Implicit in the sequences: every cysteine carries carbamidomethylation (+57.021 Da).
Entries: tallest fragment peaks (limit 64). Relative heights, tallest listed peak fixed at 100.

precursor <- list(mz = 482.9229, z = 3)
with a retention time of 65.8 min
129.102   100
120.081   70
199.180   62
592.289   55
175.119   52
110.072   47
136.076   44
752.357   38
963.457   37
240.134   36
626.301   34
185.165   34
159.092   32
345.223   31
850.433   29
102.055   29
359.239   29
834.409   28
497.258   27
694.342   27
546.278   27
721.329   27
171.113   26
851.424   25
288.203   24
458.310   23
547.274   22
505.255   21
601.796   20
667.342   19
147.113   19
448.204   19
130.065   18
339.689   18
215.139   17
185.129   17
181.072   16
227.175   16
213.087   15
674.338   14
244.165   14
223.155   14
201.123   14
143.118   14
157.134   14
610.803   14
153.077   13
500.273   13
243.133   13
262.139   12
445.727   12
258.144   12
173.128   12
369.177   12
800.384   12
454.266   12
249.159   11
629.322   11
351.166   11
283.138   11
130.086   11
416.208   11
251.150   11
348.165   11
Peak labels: 175.119 y1; 288.203 y2; 345.223 y3; 505.255 y4; 592.289 y5; 721.329 y6; 834.409 y7; 963.457 y8; 546.278 y9(2+); 610.803 y10(2+); 667.342 y11(2+); 227.175 b2; 601.796 y10-H2O(2+); 199.180 a2; 500.273 internal-LEKE; 102.055 imm(E)
Possible sequences:
1. LLEKELESCGIR (90%)
Formula: C61H107N17O21S
Mass error: -5.5 ppm
Matched intensity: 31%
Bonds covered: 11 of 11
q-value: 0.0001
Source protein: Developmentally-regulated GTP-binding protein 2 (NEMVEDRAFT_v1g179334, A7RLD7)
Residues: 159-170
Organism: Nematostella vectensis
Precursor neutral mass: 1445.747 Da

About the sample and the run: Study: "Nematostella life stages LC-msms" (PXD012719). Source species: Nematostella vectensis. Protease used: trypsin. The peptide ions were fragmented by HCD; the mass spectrometer was Q Exactive.